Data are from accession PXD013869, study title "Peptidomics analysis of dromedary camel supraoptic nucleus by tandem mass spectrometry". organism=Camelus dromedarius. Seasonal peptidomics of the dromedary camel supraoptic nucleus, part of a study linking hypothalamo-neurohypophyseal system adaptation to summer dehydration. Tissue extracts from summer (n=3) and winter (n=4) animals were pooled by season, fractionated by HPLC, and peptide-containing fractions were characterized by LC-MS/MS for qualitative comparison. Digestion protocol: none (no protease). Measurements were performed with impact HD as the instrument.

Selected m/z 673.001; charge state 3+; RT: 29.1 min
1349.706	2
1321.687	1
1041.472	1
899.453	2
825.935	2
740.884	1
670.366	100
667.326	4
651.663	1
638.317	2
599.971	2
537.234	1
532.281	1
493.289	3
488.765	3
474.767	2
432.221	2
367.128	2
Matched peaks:
| m/z | ion |
|---|---|
| 367.13 | y3 |
| 537.23 | y5 |
| 1041.47 | y10 |
| 493.29 | b4 |
| 432.22 | b8^2 |
| 488.77 | b9^2 |
| 532.28 | b10^2 |
| 1349.71 | b13 |
| 740.88 | b14^2 |
| 825.94 | b16^2 |
| 899.45 | b17^2 |
| 651.66 | parent-CH4SO^3 |
| 667.33 | parent-NH3^3 |
Best candidate: KQVHPDTGISSKAMGIM(+15.99)NS (confidence 90%)
Mods: oxidation on M17; Intensity explained: 20%; Backbone bonds with an ion: 8 of 18; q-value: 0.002; Observed mass: 2015.981 Da